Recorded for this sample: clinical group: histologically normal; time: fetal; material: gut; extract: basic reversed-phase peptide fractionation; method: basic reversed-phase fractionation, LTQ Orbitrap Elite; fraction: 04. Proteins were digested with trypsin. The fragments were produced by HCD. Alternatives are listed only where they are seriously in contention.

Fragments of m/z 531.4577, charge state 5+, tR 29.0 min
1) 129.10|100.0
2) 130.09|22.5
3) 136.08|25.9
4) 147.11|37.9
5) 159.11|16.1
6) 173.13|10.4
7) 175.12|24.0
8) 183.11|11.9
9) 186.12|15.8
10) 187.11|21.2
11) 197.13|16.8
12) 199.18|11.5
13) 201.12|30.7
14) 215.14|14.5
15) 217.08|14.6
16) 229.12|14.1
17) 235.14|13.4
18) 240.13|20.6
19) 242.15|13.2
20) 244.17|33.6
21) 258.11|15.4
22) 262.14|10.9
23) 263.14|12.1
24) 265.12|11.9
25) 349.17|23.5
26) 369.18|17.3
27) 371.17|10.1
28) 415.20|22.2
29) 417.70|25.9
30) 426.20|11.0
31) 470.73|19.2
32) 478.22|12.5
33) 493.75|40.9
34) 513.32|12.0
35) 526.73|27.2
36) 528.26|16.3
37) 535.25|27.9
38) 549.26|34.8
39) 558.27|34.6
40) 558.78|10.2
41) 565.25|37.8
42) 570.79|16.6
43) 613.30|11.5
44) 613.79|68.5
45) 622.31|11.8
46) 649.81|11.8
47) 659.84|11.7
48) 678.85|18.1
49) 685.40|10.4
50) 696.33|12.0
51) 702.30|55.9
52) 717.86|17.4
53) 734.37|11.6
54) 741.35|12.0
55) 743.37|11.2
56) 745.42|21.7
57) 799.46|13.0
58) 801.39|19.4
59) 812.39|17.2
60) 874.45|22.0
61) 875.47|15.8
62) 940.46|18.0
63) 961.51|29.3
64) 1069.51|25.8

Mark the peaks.
147.11 y1, 262.14 y2, 349.17 y3, 478.22 y4, 565.25 y5, 702.30 y6, 801.39 y7, 493.75 y9++, 558.27 y10++, 622.31 y11++, 415.20 y11+++, 678.85 y12++, 743.37 y13++, 240.13 b2, 369.18 b3, 741.35 b6, 371.17 b6++, 812.39 b7, 940.46 b8, 470.73 b8++, 535.25 b9++, 129.10 y1-H2O, 130.09 y1-NH3, 549.26 y10-H2O++, 613.30 y11-H2O++, 613.79 y11-NH3++, 734.37 y13-H2O++, 526.73 b9-NH3++, 186.12 internal GK, 201.12 internal EV-CO, 217.08 internal SE, 229.12 internal EV, 242.15 internal LQ, 258.11 internal QE

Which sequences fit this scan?
[Gln->pyro-Glu]-QKEKEDAQEVELQEGKVHSESDK (0.99)

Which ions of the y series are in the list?
y1, y2, y3, y4, y5, y6, y7, y9, y10, y11, y12 and y13.

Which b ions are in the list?
b2, b3, b6, b7, b8 and b9.

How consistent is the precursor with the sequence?
Calculated m/z: 531.4576; error: +0.2 ppm.

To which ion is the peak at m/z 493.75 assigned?
It is y9++ at m/z 493.75: the last 9 residues (GKVHSESDK), charge 2+.